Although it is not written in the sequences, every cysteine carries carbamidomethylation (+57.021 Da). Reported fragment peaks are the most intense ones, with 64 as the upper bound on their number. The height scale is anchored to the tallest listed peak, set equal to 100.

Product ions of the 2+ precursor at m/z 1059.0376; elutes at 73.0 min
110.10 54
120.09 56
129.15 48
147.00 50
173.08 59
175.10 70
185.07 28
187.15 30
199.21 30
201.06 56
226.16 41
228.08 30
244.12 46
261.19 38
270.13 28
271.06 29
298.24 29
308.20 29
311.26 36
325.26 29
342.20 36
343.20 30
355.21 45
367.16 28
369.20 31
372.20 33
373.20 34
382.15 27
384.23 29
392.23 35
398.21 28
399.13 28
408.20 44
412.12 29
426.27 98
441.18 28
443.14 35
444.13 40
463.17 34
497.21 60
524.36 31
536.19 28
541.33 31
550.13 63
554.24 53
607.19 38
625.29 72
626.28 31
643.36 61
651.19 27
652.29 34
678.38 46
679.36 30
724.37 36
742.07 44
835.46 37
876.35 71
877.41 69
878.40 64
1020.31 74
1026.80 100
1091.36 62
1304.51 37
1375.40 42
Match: SLATAAGAVAGGVAGQGVQ(+0.98)SAMNK (0.90); SLATAAGAVAGGVAGQ(+0.98)GVQSAMNK (0.05)
Mods: deamidation on Q19
Monoisotopic mass: 2116.0583 Da
Precursor error: +1.1 ppm
Neutral mass: 2116.061 Da
Order taken from the database: S1-L2, A3-T4, A6-A8, G11-V13, G15-Q16, G17-Q19
Fragment assignments (first sequence):
y1 147.00
y2 261.19
y3 392.23
y4 463.17
y5 550.13
y8 835.46
y10 1020.31
y11 1091.36
y14 1304.51
y15 1375.40
b2 201.06
b4 373.20
b5 444.13
b8 643.36
b6-H2O 497.21
b7-H2O 554.24
b8-H2O 625.29
b9-H2O 724.37
a2 173.08
a3 244.12
b8-H2O isotope 626.28

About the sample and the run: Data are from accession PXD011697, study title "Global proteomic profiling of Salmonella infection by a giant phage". In terms of species, the sample is from Salmonella phage SPN3US. Conditions of this sample: material: cells; medium: M9CA medium with glucose. The digesting enzyme was trypsin. Analysis was carried out on Orbitrap Fusion Lumos. Fragment tolerance: 0.5 m/z.